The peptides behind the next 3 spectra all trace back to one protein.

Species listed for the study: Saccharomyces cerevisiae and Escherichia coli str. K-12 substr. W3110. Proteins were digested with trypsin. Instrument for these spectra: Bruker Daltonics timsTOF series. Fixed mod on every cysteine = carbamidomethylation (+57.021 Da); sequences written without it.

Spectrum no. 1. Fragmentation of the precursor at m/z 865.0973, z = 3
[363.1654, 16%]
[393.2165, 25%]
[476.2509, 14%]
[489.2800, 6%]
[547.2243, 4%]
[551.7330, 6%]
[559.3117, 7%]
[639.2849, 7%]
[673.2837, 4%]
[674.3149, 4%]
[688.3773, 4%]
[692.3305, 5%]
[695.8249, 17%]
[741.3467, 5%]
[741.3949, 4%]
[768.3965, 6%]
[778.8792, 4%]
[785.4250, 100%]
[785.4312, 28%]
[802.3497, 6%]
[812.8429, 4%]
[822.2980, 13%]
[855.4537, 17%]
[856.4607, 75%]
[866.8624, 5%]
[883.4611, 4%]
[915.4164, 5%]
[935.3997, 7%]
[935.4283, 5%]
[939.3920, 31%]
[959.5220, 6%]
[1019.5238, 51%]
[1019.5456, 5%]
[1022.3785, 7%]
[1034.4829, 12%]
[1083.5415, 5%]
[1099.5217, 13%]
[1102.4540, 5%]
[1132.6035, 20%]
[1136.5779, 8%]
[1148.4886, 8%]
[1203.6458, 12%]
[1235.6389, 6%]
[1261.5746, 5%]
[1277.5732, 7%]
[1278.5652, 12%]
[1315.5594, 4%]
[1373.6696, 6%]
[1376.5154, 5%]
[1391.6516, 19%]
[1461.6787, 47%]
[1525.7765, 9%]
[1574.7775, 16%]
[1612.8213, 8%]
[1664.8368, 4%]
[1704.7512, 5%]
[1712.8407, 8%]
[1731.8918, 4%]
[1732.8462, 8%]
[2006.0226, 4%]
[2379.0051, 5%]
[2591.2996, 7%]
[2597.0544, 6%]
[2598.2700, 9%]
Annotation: y4+ at 489.2800, y6+ at 688.3773, y7+ at 785.4250, y7++ at 393.2165, y8+ at 856.4607, y9+ at 1019.5238, y10+ at 1132.6035, y11+ at 1203.6458, b3+ at 363.1654, b4+ at 476.2509, b6+ at 692.3305, b8+ at 935.3997, b9+ at 1034.4829, b11+ at 1277.5732, b13+ at 1461.6787, b14+ at 1574.7775, y7-NH3+ at 768.3965, b6-H2O+ at 674.3149
Best candidate: NTFLSEDQVDQLALYAPQATVNR (very strong, 99%)

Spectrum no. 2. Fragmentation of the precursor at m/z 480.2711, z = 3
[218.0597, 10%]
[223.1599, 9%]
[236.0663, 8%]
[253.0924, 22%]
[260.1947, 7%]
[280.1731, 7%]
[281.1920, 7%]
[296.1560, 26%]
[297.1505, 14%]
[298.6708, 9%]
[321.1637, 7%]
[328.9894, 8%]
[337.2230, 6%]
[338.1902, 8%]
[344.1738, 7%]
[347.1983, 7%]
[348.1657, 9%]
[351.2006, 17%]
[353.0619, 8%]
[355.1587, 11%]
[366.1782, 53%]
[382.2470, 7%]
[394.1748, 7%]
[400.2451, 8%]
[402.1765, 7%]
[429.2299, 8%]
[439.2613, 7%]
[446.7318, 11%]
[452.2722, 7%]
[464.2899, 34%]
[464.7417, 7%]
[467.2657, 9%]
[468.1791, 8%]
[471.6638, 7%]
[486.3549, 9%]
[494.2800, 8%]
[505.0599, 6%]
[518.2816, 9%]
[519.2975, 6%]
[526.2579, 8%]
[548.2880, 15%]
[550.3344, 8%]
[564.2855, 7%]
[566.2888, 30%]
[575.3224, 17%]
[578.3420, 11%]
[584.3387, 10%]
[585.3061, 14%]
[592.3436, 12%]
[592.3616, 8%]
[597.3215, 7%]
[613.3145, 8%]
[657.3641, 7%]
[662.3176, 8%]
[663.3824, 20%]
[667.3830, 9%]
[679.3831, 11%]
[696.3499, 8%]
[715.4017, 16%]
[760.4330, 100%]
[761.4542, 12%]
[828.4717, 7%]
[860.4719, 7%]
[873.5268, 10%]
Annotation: y3+ at 351.2006, y4+ at 464.2899, y5+ at 592.3436, y6+ at 663.3824, y7+ at 760.4330, y8+ at 873.5268, b4+ at 429.2299, b5+ at 566.2888, b6+ at 679.3831, y5-NH3+ at 575.3224, b5-H2O+ at 548.2880, IDH internal at 366.1782
Best candidate: TVIDHIPAQIGFK (very strong, 99%)

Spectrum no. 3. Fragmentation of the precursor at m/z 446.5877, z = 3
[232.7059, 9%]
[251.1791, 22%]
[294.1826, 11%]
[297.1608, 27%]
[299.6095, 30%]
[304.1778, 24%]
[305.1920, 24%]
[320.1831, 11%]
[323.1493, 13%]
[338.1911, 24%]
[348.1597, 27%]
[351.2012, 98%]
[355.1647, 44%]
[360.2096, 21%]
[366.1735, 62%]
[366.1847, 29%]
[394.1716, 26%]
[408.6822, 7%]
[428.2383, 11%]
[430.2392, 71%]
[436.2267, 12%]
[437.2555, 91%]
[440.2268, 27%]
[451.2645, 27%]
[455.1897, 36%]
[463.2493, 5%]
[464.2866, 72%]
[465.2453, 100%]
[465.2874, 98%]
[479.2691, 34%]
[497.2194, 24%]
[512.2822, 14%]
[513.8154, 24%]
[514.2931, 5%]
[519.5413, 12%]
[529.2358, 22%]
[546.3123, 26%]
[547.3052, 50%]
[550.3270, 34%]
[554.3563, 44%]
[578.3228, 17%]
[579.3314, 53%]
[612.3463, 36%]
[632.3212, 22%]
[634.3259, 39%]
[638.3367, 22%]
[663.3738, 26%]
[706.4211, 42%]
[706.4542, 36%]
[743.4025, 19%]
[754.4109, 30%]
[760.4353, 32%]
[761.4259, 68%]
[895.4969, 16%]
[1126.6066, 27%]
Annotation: y2+ at 294.1826, y3+ at 351.2012, y4+ at 464.2866, y6+ at 663.3738, y7+ at 760.4353, y8++ at 437.2555, b4+ at 465.2453, b5+ at 578.3228, b6++ at 338.1911, y7-NH3+ at 743.4025, IDH internal at 366.1735
Best candidate: VIDHIPAQIGFK (very strong, 99%)

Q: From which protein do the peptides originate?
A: Aspartate carbamoyltransferase regulatory chain (pyrI, P0A7F5, Escherichia coli).

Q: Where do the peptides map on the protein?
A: TVIDHIPAQIGFK (16-28), VIDHIPAQIGFK (17-28), NTFLSEDQVDQLALYAPQATVNR (63-85).

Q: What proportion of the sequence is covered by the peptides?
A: The protein has 153 residues and they cover 36 of them (24%).